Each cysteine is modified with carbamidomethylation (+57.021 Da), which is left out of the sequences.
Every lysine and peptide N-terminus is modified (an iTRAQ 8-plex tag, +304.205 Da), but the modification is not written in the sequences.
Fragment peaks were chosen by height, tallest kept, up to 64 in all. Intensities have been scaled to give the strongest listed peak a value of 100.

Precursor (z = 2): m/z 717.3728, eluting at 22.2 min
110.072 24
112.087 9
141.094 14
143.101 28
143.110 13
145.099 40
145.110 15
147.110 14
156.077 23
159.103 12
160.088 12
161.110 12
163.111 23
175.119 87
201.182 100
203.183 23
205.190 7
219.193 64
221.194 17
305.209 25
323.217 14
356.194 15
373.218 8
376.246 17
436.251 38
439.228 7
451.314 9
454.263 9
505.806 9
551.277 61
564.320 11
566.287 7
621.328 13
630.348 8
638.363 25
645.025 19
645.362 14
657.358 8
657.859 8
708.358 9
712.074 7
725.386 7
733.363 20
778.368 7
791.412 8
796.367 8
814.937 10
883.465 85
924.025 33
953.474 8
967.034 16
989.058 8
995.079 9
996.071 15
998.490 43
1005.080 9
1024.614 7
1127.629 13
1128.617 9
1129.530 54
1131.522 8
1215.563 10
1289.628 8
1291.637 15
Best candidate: MN[+0.9840]GTSPPAPTR, 0.99
Modifications: deamidation on N2
Calculated mass: 1432.7287 Da
Precursor mass error: +1.6 ppm
Intensity explained: 34%
Backbone bonds with an ion: 6 of 10
Neutral mass: 1432.731 Da
Fragment assignments:
110.072 24 ?
112.087 9 imm. R-NH3
141.094 14 ?
143.101 28 ?
143.110 13 ?
145.099 40 ?
145.110 15 ?
147.110 14 ?
156.077 23 ?
159.103 12 ?
160.088 12 ?
161.110 12 ?
163.111 23 ?
175.119 87 y1
201.182 100 ?
203.183 23 ?
205.190 7 ?
219.193 64 ?
221.194 17 ?
305.209 25 whole tag
323.217 14 ?
356.194 15 y3-NH3
373.218 8 y3
376.246 17 ?
436.251 38 b1
439.228 7 ?
451.314 9 ?
454.263 9 ?
505.806 9 ?
551.277 61 b2
564.320 11 ?
566.287 7 ?
621.328 13 y6-NH3
630.348 8 ?
638.363 25 y6
645.025 19 ?
645.362 14 ?
657.358 8 ?
657.859 8 ?
708.358 9 parent-H2O 2+
712.074 7 ?
725.386 7 y7
733.363 20 ?
778.368 7 b5-H2O
791.412 8 ?
796.367 8 b5
814.937 10 ?
883.465 85 y9
924.025 33 ?
953.474 8 ?
967.034 16 ?
989.058 8 ?
995.079 9 ?
996.071 15 ?
998.490 43 y10
1005.080 9 ?
1024.614 7 ?
1127.629 13 ?
1128.617 9 ?
1129.530 54 ?
1131.522 8 ?
1215.563 10 ?
1289.628 8 ?
1291.637 15 ?

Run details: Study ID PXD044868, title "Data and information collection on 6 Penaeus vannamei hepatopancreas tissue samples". Taxon: Penaeus vannamei. Sample details: material: hepatopancreas; treatment: white spot syndrome virus infection; time: 12 h post infection. The proteins were cleaved with trypsin. The instrument in this experiment was Q Exactive HF.